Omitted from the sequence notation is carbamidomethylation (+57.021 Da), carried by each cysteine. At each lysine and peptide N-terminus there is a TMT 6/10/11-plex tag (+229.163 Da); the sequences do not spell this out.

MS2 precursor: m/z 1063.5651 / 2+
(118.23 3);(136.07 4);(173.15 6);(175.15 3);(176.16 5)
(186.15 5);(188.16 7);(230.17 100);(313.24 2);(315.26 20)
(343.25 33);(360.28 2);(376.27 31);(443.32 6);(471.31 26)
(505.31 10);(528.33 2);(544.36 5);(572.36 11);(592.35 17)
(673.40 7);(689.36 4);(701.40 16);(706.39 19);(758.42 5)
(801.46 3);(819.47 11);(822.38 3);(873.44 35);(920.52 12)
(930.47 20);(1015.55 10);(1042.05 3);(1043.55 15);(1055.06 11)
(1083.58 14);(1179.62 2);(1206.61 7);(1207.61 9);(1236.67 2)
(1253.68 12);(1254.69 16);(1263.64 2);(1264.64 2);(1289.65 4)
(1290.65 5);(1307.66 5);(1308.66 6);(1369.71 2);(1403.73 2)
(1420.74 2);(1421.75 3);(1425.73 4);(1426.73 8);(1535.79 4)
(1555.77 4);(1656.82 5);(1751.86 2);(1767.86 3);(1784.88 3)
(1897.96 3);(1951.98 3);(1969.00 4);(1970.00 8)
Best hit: LQTEGDGIYTLNSEK, near certain, 99%
Modifications: only the fixed ones
Elemental formula: C87[13C]8H154N20[15N]2O32
Calculated monoisotopic mass: 2125.1309 Da
Mass error: -7.2 ppm
Matched intensity: 84%
Cleavages seen: 14 of 14
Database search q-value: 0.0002
Residues the ladder does not order: none
Peaks accounted for: 136.07 [imm Y], 230.17 [tag ion], 315.26 [a1], 343.25 [b1], 376.27 [y1], 443.32 [a2], 471.31 [b2], 505.31 [y2], 544.36 [a3], 572.36 [b3], 592.35 [y3], 673.40 [a4], 689.36 [y4-NH3], 701.40 [b4], 706.39 [y4], 758.42 [b5], 801.46 [y5-H2O], 819.47 [y5], 873.44 [b6], 920.52 [y6], 930.47 [b7], 1015.55 [a8], 1043.55 [b8], 1055.06 [parent-NH3²⁺], 1083.58 [y7], 1206.61 [b9], 1207.61 [b9 M+1], 1253.68 [y9], 1254.69 [y9 M+1], 1289.65 [b10-H2O], 1290.65 [b10-H2O M+1], 1307.66 [b10], 1308.66 [b10 M+1], 1420.74 [b11], 1421.75 [b11 M+1], 1425.73 [y11]

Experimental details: The enzyme used for digestion was trypsin. Method used for fragmentation: HCD.